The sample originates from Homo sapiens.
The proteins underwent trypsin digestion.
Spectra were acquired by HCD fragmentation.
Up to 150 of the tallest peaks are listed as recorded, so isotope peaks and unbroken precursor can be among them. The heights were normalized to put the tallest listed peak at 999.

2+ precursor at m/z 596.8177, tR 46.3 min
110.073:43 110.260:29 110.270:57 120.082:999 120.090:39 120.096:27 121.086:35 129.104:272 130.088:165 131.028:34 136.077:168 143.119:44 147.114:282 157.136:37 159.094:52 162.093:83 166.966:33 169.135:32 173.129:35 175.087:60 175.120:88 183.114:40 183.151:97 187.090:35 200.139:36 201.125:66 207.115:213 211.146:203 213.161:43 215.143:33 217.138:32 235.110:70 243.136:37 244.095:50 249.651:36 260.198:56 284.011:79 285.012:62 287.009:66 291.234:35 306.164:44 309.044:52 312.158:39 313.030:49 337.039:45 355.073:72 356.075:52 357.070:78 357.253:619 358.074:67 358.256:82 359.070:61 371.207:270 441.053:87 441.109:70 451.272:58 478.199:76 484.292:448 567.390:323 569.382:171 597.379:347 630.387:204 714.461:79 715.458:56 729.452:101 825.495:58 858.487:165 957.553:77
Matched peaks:
147.114 → y1
260.198 → y2
357.253 → y3
567.390 → y5
714.461 → y6
957.553 → y8
235.110 → b2
478.199 → b4
129.104 → y1-H2O
130.088 → y1-NH3
825.495 → y7-NH3
207.115 → a2
183.151 → int PL-CO
211.146 → int PL
244.095 → int DQ
120.082 → imm. F
121.086 → imm. F M+1
358.256 → y3 M+1
715.458 → y6 M+1
Sequence: FSDQFPLPLK as its M+1 isotope [strong]; FSDQ(deam)FPLPLK [very weak]
Either deamidation, or the instrument picked a heavier isotope.
Mods: none
Explained intensity: 49%
Backbone bonds with an ion: 6 of 9
Protein match: Transportin-1 (TNPO1, Q92973)
Location: 880-889
Precursor neutral mass: 1191.621 Da (M+1 peak)